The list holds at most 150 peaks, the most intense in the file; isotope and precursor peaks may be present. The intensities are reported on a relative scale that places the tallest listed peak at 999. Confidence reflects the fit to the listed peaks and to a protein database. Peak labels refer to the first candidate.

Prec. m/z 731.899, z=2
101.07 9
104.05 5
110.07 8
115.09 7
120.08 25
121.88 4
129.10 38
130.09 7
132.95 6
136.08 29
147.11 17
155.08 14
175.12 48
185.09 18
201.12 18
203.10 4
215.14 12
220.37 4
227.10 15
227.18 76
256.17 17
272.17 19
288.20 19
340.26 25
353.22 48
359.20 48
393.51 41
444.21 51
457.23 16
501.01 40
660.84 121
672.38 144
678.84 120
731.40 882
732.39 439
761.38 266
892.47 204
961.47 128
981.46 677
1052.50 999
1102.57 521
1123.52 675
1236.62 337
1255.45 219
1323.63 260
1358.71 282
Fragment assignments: 175.12 y1, 761.38 y7, 981.46 y9, 1052.50 y10, 1236.62 y12, 227.18 b2, 340.26 b3, 256.17 internal LAA, 136.08 imm(Y)
Rank 1: LLLAAGYVASEEAR, 90%
Modifications: none | Organism: Chlamydomonas reinhardtii | Observed mass: 1461.783 Da | Residues the ladder does not order: G6-Y7, V8-A13

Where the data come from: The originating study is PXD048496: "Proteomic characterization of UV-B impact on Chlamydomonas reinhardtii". The sample was obtained from Chlamydomonas reinhardtii. Conditions of this sample: material: cells, membrane-enriched pellet; treatment: control (UV-B blocked); time: 16 h; medium: High Salt Medium. Proteolytic enzyme: trypsin. Note that the instrument was Q Exactive HF.